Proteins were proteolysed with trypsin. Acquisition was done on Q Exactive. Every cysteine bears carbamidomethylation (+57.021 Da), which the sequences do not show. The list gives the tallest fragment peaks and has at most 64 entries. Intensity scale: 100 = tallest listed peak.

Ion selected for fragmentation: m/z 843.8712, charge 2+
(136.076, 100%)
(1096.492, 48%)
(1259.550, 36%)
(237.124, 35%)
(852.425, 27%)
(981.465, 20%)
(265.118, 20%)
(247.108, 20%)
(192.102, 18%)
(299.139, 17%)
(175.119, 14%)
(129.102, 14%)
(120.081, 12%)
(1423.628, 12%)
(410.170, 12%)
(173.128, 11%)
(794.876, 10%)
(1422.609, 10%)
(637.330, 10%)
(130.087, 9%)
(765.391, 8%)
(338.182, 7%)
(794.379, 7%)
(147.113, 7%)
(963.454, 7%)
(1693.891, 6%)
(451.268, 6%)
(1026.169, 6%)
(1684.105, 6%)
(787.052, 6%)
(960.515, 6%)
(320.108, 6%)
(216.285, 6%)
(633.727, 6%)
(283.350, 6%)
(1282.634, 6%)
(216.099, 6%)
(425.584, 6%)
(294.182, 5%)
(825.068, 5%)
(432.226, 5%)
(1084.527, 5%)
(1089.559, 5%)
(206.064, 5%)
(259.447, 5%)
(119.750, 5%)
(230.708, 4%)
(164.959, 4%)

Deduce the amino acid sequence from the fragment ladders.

The uncharged mass of the precursor at m/z 843.8712 (2+) is 1685.728 Da.

y ions, from the C-terminus, starting at water plus a proton (19.018):
y1 175.119: +156.101 = R
y2 338.182: +163.063 = Y
y3 451.268: +113.086 = L/I
y(n) 637.330: +186.062 = perhaps W, or A + D, or E + G (order unknown)
y(n) 765.391: +128.061 = Q
y(n) 852.425: +87.034 = S
y(n) 981.465: +129.040 = E
y(n) 1096.492: +115.027 = D
y(n) 1259.550: +163.058 = Y
y(n) 1422.609: +163.059 = Y
How far from the last y ion to MH+? 264.13 = perhaps T + Y (order unknown)

Sequence with mass gaps: [gap 264.13]YYDESQ[gap 186.062]LYR. Leu and Ile weigh the same, so both are written L.

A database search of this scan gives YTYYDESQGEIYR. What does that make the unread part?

YT accounts for the 264.13 gap (calc. 264.111).
GE accounts for the 186.062 gap (calc. 186.064).
The peptide's calculated mass is 1685.721 Da.

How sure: very high
Fragment ions: y1 175.119; y2 338.182; y3 451.268; y5 637.330; y6 765.391; y7 852.425; y8 981.465; y9 1096.492; y10 1259.550; y11 1422.609; b2 265.118; y8-H2O 963.454; b2-H2O 247.108; b3-H2O 410.170; a2 237.124; SQ internal 216.099; imm(Y) 136.076